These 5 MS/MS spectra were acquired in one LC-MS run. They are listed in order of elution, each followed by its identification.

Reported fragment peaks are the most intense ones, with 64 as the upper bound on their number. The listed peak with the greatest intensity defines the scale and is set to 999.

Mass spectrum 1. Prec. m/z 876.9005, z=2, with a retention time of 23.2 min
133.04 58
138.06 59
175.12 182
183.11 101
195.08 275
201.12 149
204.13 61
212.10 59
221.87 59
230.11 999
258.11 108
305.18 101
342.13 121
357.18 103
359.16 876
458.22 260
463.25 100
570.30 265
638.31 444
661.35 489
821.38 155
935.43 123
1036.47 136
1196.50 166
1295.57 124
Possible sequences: {"TQEVVC[Carbamidomethyl]TNC[Carbamidomethyl]PTGTTGK": "99%"}
Precursor mass error: +2.6 ppm; Source protein: Laminin subunit gamma-1 (LAMC1, F7CV04)
Fragment matches:
133.04 58 C(cam) immonium
138.06 59 ?
175.12 182 ?
183.11 101 ?
195.08 275 ?
201.12 149 ?
204.13 61 y2
212.10 59 b2-18
221.87 59 ?
230.11 999 b2
258.11 108 int QE
305.18 101 y3
342.13 121 b3-17
357.18 103 int QEV
359.16 876 b3
458.22 260 b4
463.25 100 y5
570.30 265 ?
638.31 444 ?
661.35 489 y7
821.38 155 y8
935.43 123 y9
1036.47 136 y10
1196.50 166 y11
1295.57 124 y12

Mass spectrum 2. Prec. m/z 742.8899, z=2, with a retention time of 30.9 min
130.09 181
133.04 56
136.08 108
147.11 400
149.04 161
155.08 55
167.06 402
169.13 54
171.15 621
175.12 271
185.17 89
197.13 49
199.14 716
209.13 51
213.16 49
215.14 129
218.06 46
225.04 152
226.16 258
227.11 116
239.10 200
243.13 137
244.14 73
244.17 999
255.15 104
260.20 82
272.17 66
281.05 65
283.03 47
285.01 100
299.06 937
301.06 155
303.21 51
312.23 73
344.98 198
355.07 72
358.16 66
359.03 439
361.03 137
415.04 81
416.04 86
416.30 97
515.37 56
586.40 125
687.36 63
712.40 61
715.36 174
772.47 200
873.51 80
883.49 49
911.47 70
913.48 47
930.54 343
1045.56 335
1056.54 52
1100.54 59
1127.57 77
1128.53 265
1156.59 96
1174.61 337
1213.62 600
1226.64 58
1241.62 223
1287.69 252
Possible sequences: {"SRPTC[Carbamidomethyl]LPVC[Carbamidomethyl]GIPK": "99%"}
Precursor mass error: +0.9 ppm; Source protein: Complement C1s subcomponent (MASP1, A0A3Q2HA46)
Fragment matches:
130.09 181 y1-17
133.04 56 C(cam) immonium
136.08 108 ?
147.11 400 y1
149.04 161 ?
155.08 55 ?
167.06 402 ?
169.13 54 ?
171.15 621 ?
175.12 271 ?
185.17 89 ?
197.13 49 ?
199.14 716 ?
209.13 51 ?
213.16 49 ?
215.14 129 ?
218.06 46 ?
225.04 152 ?
226.16 258 y2-18
227.11 116 b2-17
239.10 200 ?
243.13 137 ?
244.14 73 b2
244.17 999 y2
255.15 104 ?
260.20 82 ?
272.17 66 ?
281.05 65 ?
283.03 47 ?
285.01 100 ?
299.06 937 ?
301.06 155 ?
303.21 51 ?
312.23 73 ?
344.98 198 ?
355.07 72 ?
358.16 66 ?
359.03 439 ?
361.03 137 ?
415.04 81 ?
416.04 86 ?
416.30 97 ?
515.37 56 ?
586.40 125 ?
687.36 63 a6
712.40 61 ?
715.36 174 b6
772.47 200 ?
873.51 80 ?
883.49 49 a8
911.47 70 b8
913.48 47 ?
930.54 343 ?
1045.56 335 ?
1056.54 52 ?
1100.54 59 a10
1127.57 77 y10-17
1128.53 265 b10
1156.59 96 ?
1174.61 337 ?
1213.62 600 a11
1226.64 58 ?
1241.62 223 b11
1287.69 252 ?
Likely also present: VVIEDGTGEAVLKR, charge 2, m/z 743.42; its peaks: 175.12 y1, 199.14 b2, 303.21 y2, 312.23 b3, 416.30 y3, 515.37 y4, 586.40 y5, 772.47 y7, 873.51 y8, 930.54 y9, 1045.56 y10, 1174.61 y11, 1287.69 y12

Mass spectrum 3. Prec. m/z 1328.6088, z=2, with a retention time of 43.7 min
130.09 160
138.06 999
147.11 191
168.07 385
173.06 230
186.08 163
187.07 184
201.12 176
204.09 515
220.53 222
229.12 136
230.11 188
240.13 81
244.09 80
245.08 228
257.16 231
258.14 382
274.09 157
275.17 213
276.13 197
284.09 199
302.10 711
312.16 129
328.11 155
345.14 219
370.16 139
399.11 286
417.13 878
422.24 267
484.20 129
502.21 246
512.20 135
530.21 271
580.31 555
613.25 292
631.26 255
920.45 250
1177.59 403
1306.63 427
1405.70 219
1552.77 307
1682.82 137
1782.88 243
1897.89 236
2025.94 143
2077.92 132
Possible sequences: {"DGEDLTQDTEFVETRPAGDGTFQK": "99%"}
Precursor mass error: +3.5 ppm
Fragment matches:
130.09 160 y1-17
138.06 999 ?
147.11 191 y1
168.07 385 ?
173.06 230 b2
186.08 163 ?
187.07 184 int GE
201.12 176 int DL-28
204.09 515 ?
220.53 222 ?
229.12 136 int DL
230.11 188 int TQ
240.13 81 ?
244.09 80 int QD
245.08 228 int ED
257.16 231 y2-18
258.14 382 y2-17
274.09 157 ?
275.17 213 y2
276.13 197 int FQ
284.09 199 b3-18
302.10 711 b3
312.16 129 ?
328.11 155 ?
345.14 219 int TQD
370.16 139 ?
399.11 286 b4-18
417.13 878 b4
422.24 267 y3
484.20 129 ?
502.21 246 a5
512.20 135 b5-18
530.21 271 b5
580.31 555 y5
613.25 292 b6-18
631.26 255 b6
920.45 250 y9
1177.59 403 y11
1306.63 427 y12
1405.70 219 y13
1552.77 307 y14
1682.82 137 ?
1782.88 243 y16
1897.89 236 y17
2025.94 143 y18
2077.92 132 ?

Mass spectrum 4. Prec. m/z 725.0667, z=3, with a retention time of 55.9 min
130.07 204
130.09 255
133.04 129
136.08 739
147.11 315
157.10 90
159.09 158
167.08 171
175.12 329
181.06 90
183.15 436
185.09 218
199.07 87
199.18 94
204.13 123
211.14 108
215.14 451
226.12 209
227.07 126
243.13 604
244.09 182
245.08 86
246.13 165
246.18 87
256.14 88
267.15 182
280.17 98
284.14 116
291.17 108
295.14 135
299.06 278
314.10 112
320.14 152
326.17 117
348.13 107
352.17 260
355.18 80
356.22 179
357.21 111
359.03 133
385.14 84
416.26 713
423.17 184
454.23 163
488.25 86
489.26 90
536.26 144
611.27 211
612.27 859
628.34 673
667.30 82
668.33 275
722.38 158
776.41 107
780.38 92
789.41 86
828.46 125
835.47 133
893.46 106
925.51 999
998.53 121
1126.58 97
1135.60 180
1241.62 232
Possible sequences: {"LELLMIHGNNIPSIPDGALR": "90%"}
Precursor mass error: +2.6 ppm; Source protein: Matrix remodeling associated 5 (MXRA5, F6PJV0)
Fragment matches:
130.07 204 ?
130.09 255 ?
133.04 129 ?
136.08 739 ?
147.11 315 ?
157.10 90 ?
159.09 158 ?
167.08 171 ?
175.12 329 y1
181.06 90 ?
183.15 436 ?
185.09 218 ?
199.07 87 ?
199.18 94 ?
204.13 123 ?
211.14 108 ?
215.14 451 a2
226.12 209 ?
227.07 126 ?
243.13 604 b2
244.09 182 int DGA
245.08 86 ?
246.13 165 ?
246.18 87 ?
256.14 88 ?
267.15 182 ?
280.17 98 ?
284.14 116 ?
291.17 108 ?
295.14 135 ?
299.06 278 ?
314.10 112 ?
320.14 152 ?
326.17 117 int IPD
348.13 107 ?
352.17 260 ?
355.18 80 ?
356.22 179 b3
357.21 111 ?
359.03 133 ?
385.14 84 ?
416.26 713 y4
423.17 184 int HGNN
454.23 163 int PDGAL
488.25 86 ?
489.26 90 ?
536.26 144 ?
611.27 211 ?
612.27 859 ?
628.34 673 y6
667.30 82 ?
668.33 275 ?
722.38 158 ?
776.41 107 ?
780.38 92 ?
789.41 86 ?
828.46 125 y8
835.47 133 ?
893.46 106 ?
925.51 999 y9
998.53 121 ?
1126.58 97 ?
1135.60 180 b10
1241.62 232 ?

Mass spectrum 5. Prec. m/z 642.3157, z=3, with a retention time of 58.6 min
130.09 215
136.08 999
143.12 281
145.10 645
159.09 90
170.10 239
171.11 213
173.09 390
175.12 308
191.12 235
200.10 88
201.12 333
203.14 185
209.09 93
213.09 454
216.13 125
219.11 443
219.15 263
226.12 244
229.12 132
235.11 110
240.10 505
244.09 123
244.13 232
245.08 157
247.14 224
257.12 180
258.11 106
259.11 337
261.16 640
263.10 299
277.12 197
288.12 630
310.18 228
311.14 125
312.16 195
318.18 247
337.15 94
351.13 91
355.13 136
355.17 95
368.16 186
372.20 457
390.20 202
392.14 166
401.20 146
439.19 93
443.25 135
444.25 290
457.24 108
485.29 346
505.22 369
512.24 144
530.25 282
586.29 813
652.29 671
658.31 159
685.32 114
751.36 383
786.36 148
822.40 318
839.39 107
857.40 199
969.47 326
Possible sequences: {"TADIEQQAVFAVFDENK": "99%"}
Precursor mass error: +2.0 ppm; Source protein: Coagulation factor V (F5, F7DZ01)
Fragment matches:
130.09 215 y1-17
136.08 999 ?
143.12 281 ?
145.10 645 a2
159.09 90 ?
170.10 239 ?
171.11 213 ?
173.09 390 b2
175.12 308 ?
191.12 235 ?
200.10 88 ?
201.12 333 ?
203.14 185 ?
209.09 93 ?
213.09 454 ?
216.13 125 ?
219.11 443 ?
219.15 263 ?
226.12 244 ?
229.12 132 ?
235.11 110 ?
240.10 505 ?
244.09 123 ?
244.13 232 y2-17
245.08 157 ?
247.14 224 ?
257.12 180 ?
258.11 106 ?
259.11 337 ?
261.16 640 y2
263.10 299 ?
277.12 197 ?
288.12 630 b3
310.18 228 ?
311.14 125 ?
312.16 195 ?
318.18 247 int AVF
337.15 94 ?
351.13 91 ?
355.13 136 ?
355.17 95 ?
368.16 186 ?
372.20 457 ?
390.20 202 y3
392.14 166 int FDE
401.20 146 b4
439.19 93 ?
443.25 135 ?
444.25 290 ?
457.24 108 ?
485.29 346 ?
505.22 369 y4
512.24 144 b5-18
530.25 282 b5
586.29 813 ?
652.29 671 y5
658.31 159 b6
685.32 114 ?
751.36 383 y6
786.36 148 b7
822.40 318 y7
839.39 107 b8-18
857.40 199 b8
969.47 326 y8

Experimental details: Sample source (organism): Equus caballus. The study profiles the equine synovial fluid proteome to find protein markers that separate septic from non-septic joint disease, and osteoarthritis from osteochondrosis. Synovial fluid from clinically diagnosed horses and from healthy abattoir joints was compared by label-free quantitative proteomics. The runs here cover the healthy, osteoarthritis and osteochondrosis groups. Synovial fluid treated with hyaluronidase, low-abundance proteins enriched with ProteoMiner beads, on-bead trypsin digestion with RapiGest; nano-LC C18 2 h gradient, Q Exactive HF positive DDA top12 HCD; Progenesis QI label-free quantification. Sample conditions: material: synovial fluid; health: osteoarthritis; extract: ProteoMiner low-abundance protein enrichment, on-bead tryptic digest. The peptides result from digestion with trypsin.